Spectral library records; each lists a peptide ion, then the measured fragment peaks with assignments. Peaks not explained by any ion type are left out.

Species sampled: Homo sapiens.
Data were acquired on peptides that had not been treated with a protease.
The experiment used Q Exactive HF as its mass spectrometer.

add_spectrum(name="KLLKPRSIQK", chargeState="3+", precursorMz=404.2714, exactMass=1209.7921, mass_to_charge=np.array([129.102,130.087,147.113,225.160,242.187,468.823,532.853,582.338,710.433,711.418,728.444,839.515,856.539,969.625,1047.671,1065.682,1082.707,1210.801]), I=np.array([999,117,212,72,51,37,41,57,99,93,632,33,364,410,66,68,669,293]), label=["y1-H2O","y1-NH3","y1","b2-NH3","b2","b8²⁺","b9²⁺","internal PRSIQ","y6-H2O","y6-NH3","y6","y7-NH3","y7","y8","b9-NH3","y9-NH3","y9","precursor"])
ID confidence: 98%

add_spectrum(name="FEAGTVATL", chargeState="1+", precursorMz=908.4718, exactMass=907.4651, mass_to_charge=np.array([120.081,277.119,329.183,348.156,488.215,506.226,543.316,561.326,577.300,587.284,605.294,614.354,632.363,648.336,658.321,676.332,749.384,759.369,777.381,890.465]), I=np.array([85,83,191,140,313,291,97,97,239,999,581,182,164,101,719,465,87,551,322,497]), label=["immonium F","b2","internal AGTV","b3","b5-H2O","b5","y6-H2O","y6","a6","b6-H2O","b6","y7-H2O","y7","a7","b7-H2O","b7","a8","b8-H2O","b8","precursor-H2O"])
ID confidence: 99%

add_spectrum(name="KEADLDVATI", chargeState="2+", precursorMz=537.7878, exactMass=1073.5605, mass_to_charge=np.array([132.102,145.098,173.093,215.140,233.150,240.135,286.177,304.188,329.183,415.183,444.210,500.273,557.295,654.311,672.322,743.396,753.380,771.391,799.423,814.434,824.418,842.428,915.480,925.466,928.465,943.475]), I=np.array([223,33,114,77,470,39,113,41,38,29,31,30,69,46,429,59,39,722,39,103,50,999,28,257,41,546]), label=["y1","internal AT-CO","internal AT","y2-H2O","y2","b2-H2O","y3-H2O","y3","b3","internal ADLD","b4","y5-H2O","b5","b6-H2O","b6","a7","b7-H2O","b7","y8-H2O","a8","b8-H2O","b8","a9","b9-H2O","y9-H2O","b9"])
ID confidence: 99%

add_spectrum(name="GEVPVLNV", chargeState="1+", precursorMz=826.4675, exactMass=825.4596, mass_to_charge=np.array([169.134,187.072,197.129,228.135,232.130,286.141,296.198,310.214,345.215,383.194,409.283,424.257,425.241,454.268,482.263,524.310,541.336,567.352,577.337,595.347,640.406,681.396,692.364,709.391,808.460,809.444]), I=np.array([38,15,73,26,13,44,13,126,76,77,11,82,53,34,120,63,999,62,14,294,86,15,75,117,33,96]), label=["internal VP-CO","b2","internal VP","internal LN","y2","b3","internal VPV","internal PVL","y3","b4","internal VPVL","internal PVLN","internal EVPV","a5","b5","y5-NH3","y5","a6","b6-H2O","b6","y6","a7","b7-NH3","b7","precursor-H2O","precursor-NH3"])
ID confidence: 99%

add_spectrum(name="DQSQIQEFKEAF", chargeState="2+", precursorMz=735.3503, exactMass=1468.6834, mass_to_charge=np.array([120.081,166.087,216.098,227.067,237.124,244.093,329.183,331.126,405.214,441.174,459.184,494.262,572.269,641.331,770.375,880.423,881.407,898.432,1011.518,1139.574,1226.609,1233.575,1304.615]), I=np.array([476,374,317,332,246,999,248,192,177,357,323,502,321,422,312,205,398,436,646,135,450,360,212]), label=["immonium F","y1","a2","b2-NH3","y2","b2","internal SQI","b3","internal EFK","b4-H2O","b4","y4","b5","y5","y6","y7-H2O","y7-NH3","y7","y8","y9","y10","b10","b11"])
ID confidence: 99%